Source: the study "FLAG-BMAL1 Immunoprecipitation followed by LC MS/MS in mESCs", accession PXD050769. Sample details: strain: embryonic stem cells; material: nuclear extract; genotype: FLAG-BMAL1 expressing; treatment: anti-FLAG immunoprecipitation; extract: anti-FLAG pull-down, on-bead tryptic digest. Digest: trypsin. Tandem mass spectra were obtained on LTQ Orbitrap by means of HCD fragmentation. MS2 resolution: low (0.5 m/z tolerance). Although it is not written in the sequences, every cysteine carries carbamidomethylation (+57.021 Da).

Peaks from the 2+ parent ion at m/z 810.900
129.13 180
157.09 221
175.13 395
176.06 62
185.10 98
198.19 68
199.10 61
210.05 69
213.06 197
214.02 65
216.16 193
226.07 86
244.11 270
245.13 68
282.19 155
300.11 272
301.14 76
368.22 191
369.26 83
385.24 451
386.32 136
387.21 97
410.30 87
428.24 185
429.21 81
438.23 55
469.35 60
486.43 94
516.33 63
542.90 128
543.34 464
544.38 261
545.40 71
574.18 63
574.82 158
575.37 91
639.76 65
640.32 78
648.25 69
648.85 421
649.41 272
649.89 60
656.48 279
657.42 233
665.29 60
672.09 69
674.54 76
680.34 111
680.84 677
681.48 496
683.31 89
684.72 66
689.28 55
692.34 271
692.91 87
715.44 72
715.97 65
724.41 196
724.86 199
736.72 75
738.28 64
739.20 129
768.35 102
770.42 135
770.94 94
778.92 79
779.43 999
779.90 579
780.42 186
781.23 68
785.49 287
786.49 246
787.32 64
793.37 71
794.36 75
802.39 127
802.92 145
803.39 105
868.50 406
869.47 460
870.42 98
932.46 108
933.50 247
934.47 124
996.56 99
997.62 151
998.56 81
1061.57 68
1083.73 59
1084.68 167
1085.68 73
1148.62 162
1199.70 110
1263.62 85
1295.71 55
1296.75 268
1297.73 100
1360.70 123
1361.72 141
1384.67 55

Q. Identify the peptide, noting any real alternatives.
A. {"SSSPDSKM[+15.9949]ELGTPLR": "99%"}

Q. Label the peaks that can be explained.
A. 385.24 is y3, 486.43 is y4, 543.34 is y5, 656.48 is y6, 785.49 is y7, 932.46 is y8, 680.84 is y12(2+), 689.28 is b7, 368.22 is y3-17, 469.35 is y4-17, 244.11 is b3-18, 1061.57 is b10-17, 157.09 is b2-18 or y1-18, 175.13 is y1 or b2, 386.32 is y3 13C

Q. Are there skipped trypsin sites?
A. 1 missed: after K7.

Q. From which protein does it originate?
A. Serine/arginine repetitive matrix protein 2 (Srrm2, Q8BTI8), residues 944 to 958.

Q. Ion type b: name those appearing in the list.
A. b7.